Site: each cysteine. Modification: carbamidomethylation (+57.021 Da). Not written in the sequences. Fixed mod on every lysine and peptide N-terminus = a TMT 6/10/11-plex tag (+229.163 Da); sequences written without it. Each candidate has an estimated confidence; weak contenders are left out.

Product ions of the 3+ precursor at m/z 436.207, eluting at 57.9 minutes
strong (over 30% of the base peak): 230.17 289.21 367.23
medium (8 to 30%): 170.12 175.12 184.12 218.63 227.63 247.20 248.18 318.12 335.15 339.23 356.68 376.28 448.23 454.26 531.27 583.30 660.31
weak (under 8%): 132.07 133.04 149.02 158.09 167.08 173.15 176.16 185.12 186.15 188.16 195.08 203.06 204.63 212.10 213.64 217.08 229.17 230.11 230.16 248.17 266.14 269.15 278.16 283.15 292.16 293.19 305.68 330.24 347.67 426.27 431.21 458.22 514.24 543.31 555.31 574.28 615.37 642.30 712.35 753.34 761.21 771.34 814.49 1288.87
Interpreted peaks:
175.12 y1 +R
335.15 y2 +C
448.23 y3 +I
367.23 b1 +H
184.12 b1(2+)
454.26 b2 +S
227.63 b2(2+)
583.30 b3 +E
292.16 b3(2+)
712.35 b4 +E
356.68 b4(2+)
158.09 y1-NH3
318.12 y2-NH3
431.21 y3-NH3
531.27 y4-CH4SO
660.31 y5-CH4SO
218.63 b2-H2O(2+)
283.15 b3-H2O(2+)
347.67 b4-H2O(2+)
339.23 a1
426.27 a2
555.31 a3
133.04 immonium C(cam)
230.17 cleaved tag
Peptide: HSEEM[+15.9949]ICR [0.99]
Mods: oxidation on M5
Chemical formula: C49[13C]4H88N15[15N]O18S2
Bond coverage: 7 of 7
Organism: Homo sapiens
Measured neutral mass: 1305.599 Da

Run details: Species sampled: Homo sapiens. The sample: material: lung tissue; clinical group: never-smoker lung adenocarcinoma without EGFR or ALK alteration; extract: tryptic peptides, high-pH reversed-phase fraction, global proteome; fraction: 2. Digested with trypsin. Mass spectrometer: Q Exactive. Fragmentation method: HCD.